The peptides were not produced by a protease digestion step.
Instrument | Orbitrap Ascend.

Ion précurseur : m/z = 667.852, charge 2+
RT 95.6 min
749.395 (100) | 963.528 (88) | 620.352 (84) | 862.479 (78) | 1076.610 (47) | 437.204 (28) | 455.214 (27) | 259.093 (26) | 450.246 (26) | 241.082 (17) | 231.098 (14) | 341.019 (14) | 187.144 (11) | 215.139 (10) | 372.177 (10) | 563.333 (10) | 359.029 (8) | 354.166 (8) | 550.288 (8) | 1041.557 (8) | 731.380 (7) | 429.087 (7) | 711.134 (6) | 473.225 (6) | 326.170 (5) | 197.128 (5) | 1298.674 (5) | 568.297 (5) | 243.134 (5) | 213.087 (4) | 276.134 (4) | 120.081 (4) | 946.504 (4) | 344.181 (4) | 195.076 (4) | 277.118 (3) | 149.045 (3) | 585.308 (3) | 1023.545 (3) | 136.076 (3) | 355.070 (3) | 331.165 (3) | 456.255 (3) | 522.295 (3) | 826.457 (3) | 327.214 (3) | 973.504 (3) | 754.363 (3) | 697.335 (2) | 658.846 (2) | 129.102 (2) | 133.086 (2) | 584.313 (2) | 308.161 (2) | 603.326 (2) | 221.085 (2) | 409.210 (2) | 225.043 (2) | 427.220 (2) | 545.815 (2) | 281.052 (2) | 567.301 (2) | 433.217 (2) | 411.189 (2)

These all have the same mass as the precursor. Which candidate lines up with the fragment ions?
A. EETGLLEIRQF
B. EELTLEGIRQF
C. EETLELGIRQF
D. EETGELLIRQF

Answer: B

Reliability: 99%
What each peak is: 450.246: y3 | 563.333: y4 | 620.352: y5 | 749.395: y6 | 862.479: y7 | 963.528: y8 | 1076.610: y9 | 603.326: y10 2+ | 259.093: b2 | 372.177: b3 | 473.225: b4 | 1041.557: b9 | 585.308: b10 2+ | 276.134: y2-H2O | 277.118: y2-NH3 | 433.217: y3-NH3 | 731.380: y6-H2O | 946.504: y8-NH3 | 241.082: b2-H2O | 354.166: b3-H2O | 455.214: b4-H2O | 568.297: b5-H2O | 697.335: b6-H2O | 754.363: b7-H2O | 1023.545: b9-H2O | 231.098: a2 | 344.181: a3 | 658.846: prec-H2O 2+ | 187.144: int(LT-CO) | 197.128: int(LT-H2O) | 215.139: int(LT) | 243.134: int(EL) | 327.214: int(GIR) | 456.255: int(EGIR) | 120.081: imm. F